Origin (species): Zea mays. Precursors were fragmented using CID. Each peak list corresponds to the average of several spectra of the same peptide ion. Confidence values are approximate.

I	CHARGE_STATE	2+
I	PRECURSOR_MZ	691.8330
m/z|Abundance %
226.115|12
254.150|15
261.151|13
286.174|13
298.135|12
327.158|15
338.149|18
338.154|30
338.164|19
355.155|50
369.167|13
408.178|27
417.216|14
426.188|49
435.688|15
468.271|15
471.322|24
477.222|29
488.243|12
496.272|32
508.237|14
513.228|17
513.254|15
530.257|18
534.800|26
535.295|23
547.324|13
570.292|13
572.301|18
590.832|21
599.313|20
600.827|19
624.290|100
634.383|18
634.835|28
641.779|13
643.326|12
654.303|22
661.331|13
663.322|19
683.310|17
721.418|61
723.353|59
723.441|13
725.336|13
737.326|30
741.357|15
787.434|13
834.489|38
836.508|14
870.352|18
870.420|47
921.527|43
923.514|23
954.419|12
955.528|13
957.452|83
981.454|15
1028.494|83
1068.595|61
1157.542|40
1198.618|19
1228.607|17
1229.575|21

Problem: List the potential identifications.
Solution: GPAEASFVFDSQK (almost certain)

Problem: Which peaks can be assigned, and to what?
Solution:
y4+	477.222
y5+ +F	624.290
y6+ +V	723.353
y7+ +F	870.420
y8+ +S	957.452
y9+ +A	1028.494
y10+ +E	1157.542
y12++ +PA	663.322
b3+ +GPA	226.115
b4+ +E	355.155
b5+ +A	426.188
b6+ +S	513.228
y12-H2O++	654.303
b5-H2O+	408.178
b8-H2O+	741.357
a4+	327.158
precursor-NH3++	683.310
internal-PAE	298.135
internal-PAEA	369.167

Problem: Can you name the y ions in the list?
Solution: y4, y5, y6, y7, y8, y9, y10 and y12.